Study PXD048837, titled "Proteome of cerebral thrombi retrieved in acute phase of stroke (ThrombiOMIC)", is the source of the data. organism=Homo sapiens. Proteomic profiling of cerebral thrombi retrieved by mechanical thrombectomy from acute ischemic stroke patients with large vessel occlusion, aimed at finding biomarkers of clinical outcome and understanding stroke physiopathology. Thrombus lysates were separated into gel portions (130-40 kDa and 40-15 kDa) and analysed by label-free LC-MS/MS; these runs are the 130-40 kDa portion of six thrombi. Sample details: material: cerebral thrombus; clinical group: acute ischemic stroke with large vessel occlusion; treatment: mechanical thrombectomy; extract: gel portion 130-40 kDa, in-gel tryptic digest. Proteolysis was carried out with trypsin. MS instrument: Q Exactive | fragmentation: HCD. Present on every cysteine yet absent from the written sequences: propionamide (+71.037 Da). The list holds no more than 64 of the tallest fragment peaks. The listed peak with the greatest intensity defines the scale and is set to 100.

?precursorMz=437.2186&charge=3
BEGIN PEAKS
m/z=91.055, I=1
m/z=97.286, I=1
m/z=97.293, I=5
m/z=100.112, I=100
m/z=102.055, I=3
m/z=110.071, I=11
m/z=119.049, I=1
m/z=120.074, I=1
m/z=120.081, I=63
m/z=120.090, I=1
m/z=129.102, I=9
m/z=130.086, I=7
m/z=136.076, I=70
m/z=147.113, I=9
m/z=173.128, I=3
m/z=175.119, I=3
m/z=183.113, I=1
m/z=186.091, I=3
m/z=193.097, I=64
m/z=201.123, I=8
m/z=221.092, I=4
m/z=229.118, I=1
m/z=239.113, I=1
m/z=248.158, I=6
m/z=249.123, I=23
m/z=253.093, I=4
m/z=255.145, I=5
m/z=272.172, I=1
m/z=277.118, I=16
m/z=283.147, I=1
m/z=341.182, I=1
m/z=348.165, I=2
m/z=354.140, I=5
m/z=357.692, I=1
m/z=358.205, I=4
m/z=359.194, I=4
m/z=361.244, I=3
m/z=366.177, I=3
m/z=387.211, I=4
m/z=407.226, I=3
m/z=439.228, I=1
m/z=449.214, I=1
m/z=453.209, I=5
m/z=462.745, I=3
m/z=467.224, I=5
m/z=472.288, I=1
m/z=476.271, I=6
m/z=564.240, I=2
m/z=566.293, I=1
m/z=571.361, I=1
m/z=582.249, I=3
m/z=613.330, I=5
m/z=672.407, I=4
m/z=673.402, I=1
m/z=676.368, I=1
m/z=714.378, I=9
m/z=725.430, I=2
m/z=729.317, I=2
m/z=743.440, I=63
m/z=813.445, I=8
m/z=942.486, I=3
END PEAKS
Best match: GYFEVTHDITK, almost certain
Mass error: -0.8 ppm | Cleavages seen: 9 of 10 | From protein: Catalase (CAT, P04040) | Organism: Homo sapiens | Termini: one end was not made by the enzyme | Order not shown by the fragments: G1-Y2
Identified fragments:
147.113 y(1) +K
248.158 y(2) +T
361.244 y(3) +I
476.271 y(4) +D
613.330 y(5) +H
714.378 y(6) +T
357.692 y(6)^2+
813.445 y(7) +V
407.226 y(7)^2+
942.486 y(8) +E
221.092 b(2) +GY
129.102 y(1)-H2O
130.086 y(1)-NH3
462.745 y(8)-H2O^2+
193.097 a(2)
173.128 internal-VT-CO
183.113 internal-VT-H2O
201.123 internal-VT
229.118 internal-EV
239.113 internal-TH
249.123 internal-FE-CO
253.093 internal-HD
277.118 internal-FE
354.140 internal-THD
366.177 internal-HDI
453.209 internal-VTHD
467.224 internal-EVTH
102.055 imm E
110.071 imm H
120.081 imm F
136.076 imm Y